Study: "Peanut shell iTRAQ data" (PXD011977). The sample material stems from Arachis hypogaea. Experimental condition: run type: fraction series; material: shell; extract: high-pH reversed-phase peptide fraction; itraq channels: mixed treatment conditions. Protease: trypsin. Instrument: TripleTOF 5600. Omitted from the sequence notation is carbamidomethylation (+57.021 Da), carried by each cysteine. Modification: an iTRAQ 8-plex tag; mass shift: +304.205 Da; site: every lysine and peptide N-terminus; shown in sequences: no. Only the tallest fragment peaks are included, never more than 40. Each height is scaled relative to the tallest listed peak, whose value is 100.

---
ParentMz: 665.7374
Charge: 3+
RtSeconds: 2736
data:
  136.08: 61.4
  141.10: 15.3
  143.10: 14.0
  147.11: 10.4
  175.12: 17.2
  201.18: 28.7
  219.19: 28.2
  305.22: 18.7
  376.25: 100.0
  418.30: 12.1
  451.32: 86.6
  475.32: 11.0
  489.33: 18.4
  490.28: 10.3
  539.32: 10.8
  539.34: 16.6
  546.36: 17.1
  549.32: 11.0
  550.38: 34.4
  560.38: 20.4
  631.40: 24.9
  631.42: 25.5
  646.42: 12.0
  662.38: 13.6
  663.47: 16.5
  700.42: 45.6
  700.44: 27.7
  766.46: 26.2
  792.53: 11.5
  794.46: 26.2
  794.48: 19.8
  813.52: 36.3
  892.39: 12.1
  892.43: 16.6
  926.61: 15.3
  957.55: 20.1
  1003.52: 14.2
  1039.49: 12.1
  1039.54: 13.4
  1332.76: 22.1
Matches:
#1 APGIGLLYNELVK - 99%
Modifications: only the fixed ones
Chemical formula: C79[13C]14H155N21[15N]2O24
Mass error: -6.1 ppm
Share of listed intensity explained: 46%
Bonds covered: 7 of 12
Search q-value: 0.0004
Order taken from the database: P2-G5, Y8-E10
Peak assignments:
136.08	imm(Y)
305.22	whole tag
376.25	b1
451.32	y1
550.38	y2
663.47	y3
700.42	b5
813.52	b6
926.61	b7
1332.76	b10